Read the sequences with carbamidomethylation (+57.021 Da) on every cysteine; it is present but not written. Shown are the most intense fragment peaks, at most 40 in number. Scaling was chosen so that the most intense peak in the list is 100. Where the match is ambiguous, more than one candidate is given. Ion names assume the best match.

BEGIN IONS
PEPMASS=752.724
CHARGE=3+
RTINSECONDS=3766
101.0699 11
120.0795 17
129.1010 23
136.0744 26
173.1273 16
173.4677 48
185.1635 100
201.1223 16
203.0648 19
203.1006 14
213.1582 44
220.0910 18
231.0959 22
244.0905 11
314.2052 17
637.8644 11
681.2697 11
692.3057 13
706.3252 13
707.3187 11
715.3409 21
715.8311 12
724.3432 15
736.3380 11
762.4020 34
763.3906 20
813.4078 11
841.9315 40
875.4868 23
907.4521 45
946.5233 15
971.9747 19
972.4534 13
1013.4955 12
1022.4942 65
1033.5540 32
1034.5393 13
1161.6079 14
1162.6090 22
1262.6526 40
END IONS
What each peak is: y7+ (762.4020), y8+ +L (875.4868), y9+ +A (946.5233), y10+ +S (1033.5540), y11+ +Q (1161.6079), y12+ +T (1262.6526), y16++ (841.9315), y17++ +M (907.4521), y18++ +E (971.9747), y19++ +T (1022.4942), b2+ +LV (213.1582), b3+ +T (314.2052), y1-H2O+ (129.1010), y19-H2O++ (1013.4955), a2+ (185.1635), internal-VT-CO (173.1273), internal-VT (201.1223), internal-TE-CO (203.1006), internal-TE (231.0959), imm. Q (101.0699), imm. Y (136.0744)
Best candidate: LVTEMGTYVTQSALSTSRPSK (prob. 0.99)
Molecular formula: C96H162N26O34S
Calculated monoisotopic mass: 2255.1467 Da
Matched intensity: 67%
Bond coverage: 10 of 20
Observed mass: 2255.150 Da
Order not fixed by the main ion series: L1-V2, G6-V9, S15-K21

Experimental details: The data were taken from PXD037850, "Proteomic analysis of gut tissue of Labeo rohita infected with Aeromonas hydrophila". The biological source of the sample is Labeo rohita. The sample: material: intestine tissue; treatment: vehicle (PBS injection); time: 48 hours post infection. Cleaved with trypsin. Instrument: Orbitrap Fusion; fragmentation: HCD.